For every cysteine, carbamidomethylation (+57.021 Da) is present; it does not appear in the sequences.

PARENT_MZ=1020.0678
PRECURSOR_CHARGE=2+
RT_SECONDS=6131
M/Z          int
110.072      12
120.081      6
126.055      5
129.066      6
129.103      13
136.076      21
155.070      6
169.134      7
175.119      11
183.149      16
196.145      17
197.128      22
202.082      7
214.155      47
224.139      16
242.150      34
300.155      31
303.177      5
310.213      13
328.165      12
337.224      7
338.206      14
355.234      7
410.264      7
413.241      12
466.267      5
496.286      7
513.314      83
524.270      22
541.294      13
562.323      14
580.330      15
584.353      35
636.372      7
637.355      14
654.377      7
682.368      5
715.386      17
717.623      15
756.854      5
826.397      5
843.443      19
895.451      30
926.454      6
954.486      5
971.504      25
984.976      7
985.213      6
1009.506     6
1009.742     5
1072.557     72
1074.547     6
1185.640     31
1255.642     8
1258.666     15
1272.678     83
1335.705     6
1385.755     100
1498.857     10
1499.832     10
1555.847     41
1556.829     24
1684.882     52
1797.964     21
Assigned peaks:
y2 +RQ 303.177
y4 +PL 513.314
y5 +A 584.353
y6 +M 715.386
y7 +Q 843.443
y8 +Q 971.504
y9 +T 1072.557
y10 +L 1185.640
y11 +S 1272.678
y12 +L 1385.755
y13 +L 1498.857
y14 +G 1555.847
y15 +E 1684.882
y16 +I 1797.964
b2 +QI 242.150
b3 +I 355.234
b5 +EG 541.294
b6 +L 654.377
y1-H2O 129.066
y4-NH3 496.286
y8-NH3 954.486
y11-NH3 1255.642
b2-H2O 224.139
b3-H2O 337.224
b3-NH3 338.206
b4-H2O 466.267
b5-NH3 524.270
b6-H2O 636.372
b6-NH3 637.355
a2 214.155
int(IEG) 300.155
int(IIEG) 413.241
Interpretation: QIIEGLLSLTQQMAPLRQ - 99%
Molecular formula: C89H155N25O27S
Calculated mass: 2038.1245 Da
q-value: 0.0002
Species: Apis mellifera
Order not fixed by the main ion series: Q1-I2, P15-L16, R17-Q18

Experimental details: The material is from Apis mellifera. Proteins were cut into peptides with trypsin. For these measurements the instrument was Q Exactive.